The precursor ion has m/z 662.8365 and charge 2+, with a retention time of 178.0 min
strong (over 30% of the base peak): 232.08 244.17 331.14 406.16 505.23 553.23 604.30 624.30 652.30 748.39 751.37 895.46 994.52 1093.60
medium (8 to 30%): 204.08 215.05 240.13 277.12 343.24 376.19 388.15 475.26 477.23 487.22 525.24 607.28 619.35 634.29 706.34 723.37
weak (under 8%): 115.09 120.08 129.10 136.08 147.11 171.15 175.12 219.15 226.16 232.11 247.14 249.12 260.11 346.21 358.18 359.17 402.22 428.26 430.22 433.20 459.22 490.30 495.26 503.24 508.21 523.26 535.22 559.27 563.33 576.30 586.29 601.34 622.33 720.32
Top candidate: AC(+57.02)VVFEEFVPK (confidence 99%)
Modified residues: carbamidomethylation on C2
Chemical formula: C62H93N13O17S
Theoretical neutral mass: 1323.6533 Da
Error: +3.9 ppm
Intensity explained: 66%
Bonds covered: 9 of 10
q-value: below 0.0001
Taxon: Toxoplasma gondii
Precursor neutral mass: 1323.658 Da
Residues the ladder does not order: A1-C2
Annotation:
895.46  y(7)
994.52  y(8)
232.08  b(2)
406.16  int FEE
1093.60  y(9)
244.17  y(2)
553.23  int FEEF
505.23  int VFEE
331.14  b(3)
748.39  y(6)
277.12  int FE
619.35  y(5)
376.19  int VFE
475.26  int VVFE
204.08  a(2)
343.24  y(3)
388.15  int FEE-H2O
490.30  y(4)
559.27  b(5)-H2O
226.16  y(2)-H2O
120.08  immonium F
358.18  int VFE-H2O
232.11  int C(+57.02)V-CO
129.10  y(1)-H2O
260.11  int C(+57.02)V
346.21  int VVF
430.22  b(4)
147.11  y(1)
247.14  int VF
249.12  int FE-CO
219.15  int VF-CO
601.34  y(5)-H2O
402.22  a(4)
359.17  int C(+57.02)VV

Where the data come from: The study covers Homo sapiens and Toxoplasma gondii RH. Sample details: strain: RH AP2XII-1 mAID / AP2XI-2 mAID; material: infected human foreskin fibroblast cells; genotype: AP2XII-1 and AP2XI-2 conditional double knockdown (auxin-inducible degron); treatment: indole-3-acetic acid (AP2 depletion); time: 48 h; medium: DMEM with 10% fetal bovine serum. The protease used was trypsin. Which instrument? Q Exactive HF.